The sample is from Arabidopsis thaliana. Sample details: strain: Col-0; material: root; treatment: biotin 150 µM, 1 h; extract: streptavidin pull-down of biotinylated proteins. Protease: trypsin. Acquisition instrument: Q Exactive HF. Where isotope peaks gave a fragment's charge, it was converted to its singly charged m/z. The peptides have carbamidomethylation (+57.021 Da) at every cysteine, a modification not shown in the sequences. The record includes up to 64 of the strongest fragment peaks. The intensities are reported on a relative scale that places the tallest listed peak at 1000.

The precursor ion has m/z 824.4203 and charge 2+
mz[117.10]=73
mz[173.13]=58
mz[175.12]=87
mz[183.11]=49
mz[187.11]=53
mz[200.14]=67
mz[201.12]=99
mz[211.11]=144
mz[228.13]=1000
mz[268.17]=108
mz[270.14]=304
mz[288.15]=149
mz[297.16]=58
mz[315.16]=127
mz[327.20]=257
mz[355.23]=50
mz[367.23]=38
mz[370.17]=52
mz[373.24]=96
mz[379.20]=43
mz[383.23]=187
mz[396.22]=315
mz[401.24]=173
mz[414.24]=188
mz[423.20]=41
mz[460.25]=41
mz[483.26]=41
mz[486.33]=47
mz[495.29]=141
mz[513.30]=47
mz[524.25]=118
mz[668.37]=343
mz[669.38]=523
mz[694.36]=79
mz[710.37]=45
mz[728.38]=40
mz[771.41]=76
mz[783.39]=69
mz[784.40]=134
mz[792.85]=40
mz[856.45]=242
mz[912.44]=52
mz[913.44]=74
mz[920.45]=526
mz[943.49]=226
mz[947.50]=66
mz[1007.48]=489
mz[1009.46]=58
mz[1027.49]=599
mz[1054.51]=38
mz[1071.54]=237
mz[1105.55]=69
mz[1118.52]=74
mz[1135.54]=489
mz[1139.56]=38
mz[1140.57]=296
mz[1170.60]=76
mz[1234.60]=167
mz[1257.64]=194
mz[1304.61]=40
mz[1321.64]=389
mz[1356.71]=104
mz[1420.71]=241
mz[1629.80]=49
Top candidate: VQVSVQSPEGITTM[Oxidation]R
ID confidence: 99%
Mods: oxidation on M14 | Elemental formula: C68H118N20O25S | Monoisotopic mass: 1646.8298 Da | Mass error: -2.3 ppm | Explained intensity: 59% | Cleavages seen: 10 of 14 | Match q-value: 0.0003 | Neutral mass: 1646.826 Da | Residues whose order the peaks leave open: V1-Q2, P8-E9, G10-I11, T13-M14
Fragment ions: y1 = 175.12, y3 = 423.20, y4 = 524.25, y6 = 694.36, y8 = 920.45, y9 = 1007.48, y10 = 1135.54, y11 = 1234.60, y12 = 1321.64, y13 = 1420.71, b2 = 228.13, b3 = 327.20, b4 = 414.24, b5 = 513.30, y4-CH4SO = 460.25, y8-CH4SO = 856.45, y9-CH4SO = 943.49, y10-CH4SO = 1071.54, y10-NH3 = 1118.52, y12-CH4SO = 1257.64, y12-NH3 = 1304.61, y13-CH4SO = 1356.71, b2-NH3 = 211.11, b4-H2O = 396.22, b5-H2O = 495.29, a2 = 200.14, internal-VS = 187.11, internal-QVS-H2O = 297.16, internal-QVS = 315.16